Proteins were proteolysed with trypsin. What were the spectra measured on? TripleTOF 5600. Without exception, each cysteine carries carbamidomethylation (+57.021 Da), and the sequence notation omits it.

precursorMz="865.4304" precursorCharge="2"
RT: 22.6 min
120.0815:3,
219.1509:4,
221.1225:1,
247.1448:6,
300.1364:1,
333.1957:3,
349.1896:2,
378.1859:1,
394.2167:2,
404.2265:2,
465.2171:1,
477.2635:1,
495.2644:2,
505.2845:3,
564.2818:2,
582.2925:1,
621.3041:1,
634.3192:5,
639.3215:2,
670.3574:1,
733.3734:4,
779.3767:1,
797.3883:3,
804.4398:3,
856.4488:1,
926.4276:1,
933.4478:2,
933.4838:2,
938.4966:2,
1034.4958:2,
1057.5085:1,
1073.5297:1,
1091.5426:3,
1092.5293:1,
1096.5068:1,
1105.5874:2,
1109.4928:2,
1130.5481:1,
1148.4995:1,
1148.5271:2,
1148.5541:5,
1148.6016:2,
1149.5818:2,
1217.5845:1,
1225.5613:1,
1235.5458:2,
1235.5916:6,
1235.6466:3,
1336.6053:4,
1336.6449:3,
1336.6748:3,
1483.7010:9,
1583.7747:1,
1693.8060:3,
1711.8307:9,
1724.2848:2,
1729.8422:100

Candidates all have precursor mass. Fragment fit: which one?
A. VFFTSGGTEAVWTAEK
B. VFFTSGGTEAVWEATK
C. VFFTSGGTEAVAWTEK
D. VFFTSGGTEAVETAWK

The answer is D, VFFTSGGTEAVETAWK.

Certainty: 0.90
Fragment matches: 333.1957: y2 +WK, 404.2265: y3 +A, 505.2845: y4 +T, 634.3192: y5 +E, 733.3734: y6 +V, 804.4398: y7 +A, 933.4838: y8 +E, 1034.4958: y9 +T, 1091.5426: y10 +G, 1148.5541: y11 +G, 1235.5916: y12 +S, 1336.6449: y13 +T, 1483.7010: y14 +F, 247.1448: b2 +VF, 394.2167: b3 +F, 495.2644: b4 +T, 582.2925: b5 +S, 639.3215: b6 +G, 797.3883: b8 +GT, 926.4276: b9 +E, 1225.5613: b12 +AVE, 1073.5297: y10-H2O, 1130.5481: y11-H2O, 1217.5845: y12-H2O, 564.2818: b5-H2O, 621.3041: b6-H2O, 779.3767: b8-H2O, 219.1509: a2, 1729.8422: p, 120.0815: F immonium